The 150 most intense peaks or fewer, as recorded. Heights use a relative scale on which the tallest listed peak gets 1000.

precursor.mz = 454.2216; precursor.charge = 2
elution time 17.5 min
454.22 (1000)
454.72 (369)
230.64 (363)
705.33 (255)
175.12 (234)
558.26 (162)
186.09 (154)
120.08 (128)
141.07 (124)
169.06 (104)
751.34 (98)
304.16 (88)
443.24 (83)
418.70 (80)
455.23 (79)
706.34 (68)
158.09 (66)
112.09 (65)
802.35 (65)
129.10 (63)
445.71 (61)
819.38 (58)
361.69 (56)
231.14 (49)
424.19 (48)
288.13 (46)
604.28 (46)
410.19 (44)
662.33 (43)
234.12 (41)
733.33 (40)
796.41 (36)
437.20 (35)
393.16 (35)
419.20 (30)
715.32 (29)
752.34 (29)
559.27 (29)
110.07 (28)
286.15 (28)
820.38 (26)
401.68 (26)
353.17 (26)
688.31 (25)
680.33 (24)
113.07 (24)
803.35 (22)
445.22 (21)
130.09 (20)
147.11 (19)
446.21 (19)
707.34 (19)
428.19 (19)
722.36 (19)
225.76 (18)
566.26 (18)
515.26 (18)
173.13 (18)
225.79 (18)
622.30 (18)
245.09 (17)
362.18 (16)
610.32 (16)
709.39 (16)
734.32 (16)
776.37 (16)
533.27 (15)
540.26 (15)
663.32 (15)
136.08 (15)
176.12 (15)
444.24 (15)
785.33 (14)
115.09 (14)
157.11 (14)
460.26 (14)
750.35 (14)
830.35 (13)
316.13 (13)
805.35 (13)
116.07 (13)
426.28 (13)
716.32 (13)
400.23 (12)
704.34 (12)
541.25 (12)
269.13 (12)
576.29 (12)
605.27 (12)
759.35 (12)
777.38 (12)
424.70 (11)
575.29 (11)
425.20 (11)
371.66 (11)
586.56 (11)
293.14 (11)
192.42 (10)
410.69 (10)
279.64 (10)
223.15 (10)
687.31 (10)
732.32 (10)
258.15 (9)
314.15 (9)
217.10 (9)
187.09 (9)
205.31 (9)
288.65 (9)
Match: ANFDRER (prob. 99%)
Chemical formula: C37H58N14O13; Theoretical neutral mass: 906.4308 Da; Explained intensity: 66%; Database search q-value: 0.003
Labelled peaks: 112.09 = immonium R-NH3; 120.08 = immonium F; 157.11 = y1-H2O; 158.09 = a2; 169.06 = b2-NH3; 175.12 = y1; 176.12 = y1 M+1; 186.09 = b2; 187.09 = b2 M+1; 279.64 = y4-NH3++; 286.15 = y2-H2O; 304.16 = y2; 316.13 = b3-NH3; 353.17 = y5-NH3++; 361.69 = y5++; 410.19 = y6-NH3++; 410.69 = y6-NH3++ M+1; 418.70 = y6++; 419.20 = int(FDR); 443.24 = y3-NH3; 445.22 = precursor-H2O++; 445.71 = precursor-NH3++; 446.21 = precursor-NH3++ M+1; 454.22 = precursor++; 454.72 = precursor++ M+1; 455.23 = precursor++ M+2; 460.26 = y3; 558.26 = y4-NH3; 559.27 = y4-NH3 M+1; 575.29 = y4; 576.29 = a5; 604.28 = b5; 705.33 = y5-NH3; 706.34 = y5-NH3 M+1; 707.34 = y5-NH3 M+2; 715.32 = b6-H2O; 716.32 = b6-H2O M+1; 722.36 = y5; 733.33 = b6; 819.38 = y6-NH3; 820.38 = y6-NH3 M+1

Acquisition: Protease: trypsin. The technique used to fragment the peptides was HCD.